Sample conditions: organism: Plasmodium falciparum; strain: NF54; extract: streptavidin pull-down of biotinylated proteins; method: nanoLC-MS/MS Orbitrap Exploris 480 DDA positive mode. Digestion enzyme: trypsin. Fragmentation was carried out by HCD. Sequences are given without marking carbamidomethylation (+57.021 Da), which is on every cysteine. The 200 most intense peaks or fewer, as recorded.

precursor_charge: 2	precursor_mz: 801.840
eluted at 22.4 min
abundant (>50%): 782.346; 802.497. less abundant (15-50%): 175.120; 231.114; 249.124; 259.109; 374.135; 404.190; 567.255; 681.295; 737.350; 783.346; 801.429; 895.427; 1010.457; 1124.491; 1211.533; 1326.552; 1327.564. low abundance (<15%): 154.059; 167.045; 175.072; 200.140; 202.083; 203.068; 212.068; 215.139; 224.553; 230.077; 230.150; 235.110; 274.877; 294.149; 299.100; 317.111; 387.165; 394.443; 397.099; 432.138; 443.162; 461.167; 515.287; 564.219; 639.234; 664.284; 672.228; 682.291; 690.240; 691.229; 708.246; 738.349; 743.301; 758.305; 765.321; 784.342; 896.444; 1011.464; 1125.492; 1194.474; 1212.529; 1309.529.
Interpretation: EFDSNDITNYNDR
Confidence in the match: 99%
Mods: none
Chemical formula: C66H95N19O28
Share of listed intensity explained: 68%
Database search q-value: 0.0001
Interpreted peaks:
175.072: internal DS-CO
175.120: y1
202.083: internal SN
203.068: internal DS
215.139: internal IT
230.077: internal ND
249.124: a2
259.109: b2-H2O
299.100: internal DSN-H2O
317.111: internal DSN
374.135: b3-H2O
387.165: y3-NH3
404.190: y3
432.138: internal DSND
461.167: b4-H2O
567.255: y4
681.295: y5
690.240: b6-H2O
691.229: b6-NH3
708.246: b6
765.321: y6-NH3
782.346: y6
783.346: y6+i
784.342: y6+2i
895.427: y7
1010.457: y8
1011.464: y8+i
1124.491: y9
1125.492: y9+i
1211.533: y10
1212.529: y10+i
1309.529: y11-NH3
1326.552: y11
1327.564: y11+i